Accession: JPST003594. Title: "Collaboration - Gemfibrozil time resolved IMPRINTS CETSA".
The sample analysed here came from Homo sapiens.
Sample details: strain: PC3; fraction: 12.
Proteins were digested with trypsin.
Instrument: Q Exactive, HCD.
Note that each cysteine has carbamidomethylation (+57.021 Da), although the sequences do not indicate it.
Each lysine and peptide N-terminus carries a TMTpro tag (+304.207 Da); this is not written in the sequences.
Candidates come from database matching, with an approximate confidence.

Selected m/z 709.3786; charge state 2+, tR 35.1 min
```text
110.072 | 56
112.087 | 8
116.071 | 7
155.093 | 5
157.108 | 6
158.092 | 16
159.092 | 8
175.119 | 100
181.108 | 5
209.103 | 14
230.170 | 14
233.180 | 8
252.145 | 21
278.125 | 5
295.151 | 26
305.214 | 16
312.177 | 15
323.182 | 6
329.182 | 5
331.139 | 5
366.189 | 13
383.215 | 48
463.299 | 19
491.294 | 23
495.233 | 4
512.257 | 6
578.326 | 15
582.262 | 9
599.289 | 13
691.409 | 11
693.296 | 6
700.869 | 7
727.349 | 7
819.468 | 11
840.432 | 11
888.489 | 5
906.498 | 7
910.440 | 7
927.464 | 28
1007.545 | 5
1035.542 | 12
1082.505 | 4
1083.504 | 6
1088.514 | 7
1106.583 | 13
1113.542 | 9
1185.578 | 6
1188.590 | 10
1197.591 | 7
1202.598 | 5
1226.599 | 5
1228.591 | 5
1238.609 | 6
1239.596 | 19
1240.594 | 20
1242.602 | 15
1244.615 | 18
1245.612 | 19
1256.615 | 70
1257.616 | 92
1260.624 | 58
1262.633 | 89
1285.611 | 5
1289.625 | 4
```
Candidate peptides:
- WSLQSEAHR	0.99
Calculated mass: 1416.7435 Da | Share of listed intensity explained: 50% | Cleavages seen: 8 of 8 | Taxon: Homo sapiens | Observed mass: 1416.743 Da | Order not shown by the fragments: none
Annotated peaks: y1 (175.119) | y2 (312.177) | y3 (383.215) | y4 (512.257) | y5 (599.289) | y6 (727.349) | y7 (840.432) | y8 (927.464) | b1 (491.294) | b2 (578.326) | b3 (691.409) | b4 (819.468) | b5 (906.498) | b6 (1035.542) | b7 (1106.583) | y1-H2O (157.108) | y1-NH3 (158.092) | y2-NH3 (295.151) | y3-NH3 (366.189) | y4-NH3 (495.233) | y5-NH3 (582.262) | y8-NH3 (910.440) | b5-H2O (888.489) | a1 (463.299) | a6 (1007.545) | precursor-NH3++ (700.869) | int AH-CO (181.108) | int AH (209.103) | int SLQ (329.182) | immonium H (110.072) | immonium R-NH3 (112.087) | immonium W (159.092) | whole tag (305.214)